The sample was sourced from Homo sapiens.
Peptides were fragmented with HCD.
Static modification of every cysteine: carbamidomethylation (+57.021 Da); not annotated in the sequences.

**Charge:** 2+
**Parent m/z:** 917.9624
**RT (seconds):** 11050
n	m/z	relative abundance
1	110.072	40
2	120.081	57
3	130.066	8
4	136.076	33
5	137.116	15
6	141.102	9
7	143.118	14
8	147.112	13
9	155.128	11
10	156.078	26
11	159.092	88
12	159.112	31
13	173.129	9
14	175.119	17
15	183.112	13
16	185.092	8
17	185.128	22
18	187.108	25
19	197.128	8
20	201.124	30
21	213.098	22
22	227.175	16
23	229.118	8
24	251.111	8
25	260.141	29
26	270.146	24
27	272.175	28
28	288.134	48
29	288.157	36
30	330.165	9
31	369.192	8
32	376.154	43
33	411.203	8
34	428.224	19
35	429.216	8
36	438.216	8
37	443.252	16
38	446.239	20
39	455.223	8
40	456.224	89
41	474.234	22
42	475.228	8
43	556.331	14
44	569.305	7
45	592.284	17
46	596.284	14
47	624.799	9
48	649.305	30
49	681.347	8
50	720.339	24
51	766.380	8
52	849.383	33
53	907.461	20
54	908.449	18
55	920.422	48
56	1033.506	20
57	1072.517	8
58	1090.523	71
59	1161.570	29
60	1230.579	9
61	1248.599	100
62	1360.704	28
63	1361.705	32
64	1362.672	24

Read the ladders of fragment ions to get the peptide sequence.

At charge 2+, a precursor m/z of 917.9624 gives a neutral mass of 1833.910 Da.

y series, read from the C-terminus, starting from water plus a proton (19.018):
y1 156.078: +137.060 = H
y2 213.098: +57.020 = G
y4 455.223: +242.125 = a gap that could be E + L/I, or K + N
y5 592.284: +137.061 = H
y6 649.305: +57.021 = G
y7 720.339: +71.034 = A
y8 849.383: +129.044 = E
y9 920.422: +71.039 = A
y10 1033.506: +113.084 = L/I
y11 1090.523: +57.017 = G
y12 1161.570: +71.047 = A
y13 1248.599: +87.029 = S
Subtracting the last y ion from MH+: 586.32 = residues left unassigned

Here is the b series, read from the N-terminus and starting from a proton (1.007):
b2 187.108: +186.101 = a gap that could be S + V
b3 288.157: +101.049 = T
b4 474.234: +186.077 = W

The complement of y 1248.599 lies 113.09 from b 474.234: L/I

Together the steps give (186.101 Da)TWLSAGLAEAGH(242.125 Da)GH, with each open stretch written as its mass. L is written for L/I.

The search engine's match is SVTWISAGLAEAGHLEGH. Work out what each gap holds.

186.101 Da is SV, whose residues add up to 186.100.
242.125 Da is LE, whose residues add up to 242.127.
The peptide's calculated mass is 1833.901 Da.

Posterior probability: 0.99
Interpreted peaks: 110.072 = imm. H | 156.078 = y1 | 159.092 = imm. W | 159.112 = a2 | 173.129 = int(VT-CO) | 183.112 = int(VT-H2O) | 185.128 = int(LA) | 187.108 = b2 | 201.124 = int(VT) | 213.098 = y2 | 260.141 = int(TW-CO) | 270.146 = b3-H2O | 288.134 = int(TW) | 288.157 = b3 | 446.239 = a4 | 455.223 = y4 | 456.224 = b4-H2O | 474.234 = b4 | 569.305 = b5-H2O | 592.284 = y5 | 624.799 = y13^2 | 649.305 = y6 | 681.347 = y14^2 | 720.339 = y7 | 849.383 = y8 | 920.422 = y9 | 1033.506 = y10 | 1072.517 = y11-H2O | 1090.523 = y11 | 1161.570 = y12 | 1230.579 = y13-H2O | 1248.599 = y13 | 1361.705 = y14 | 1362.672 = b14-H2O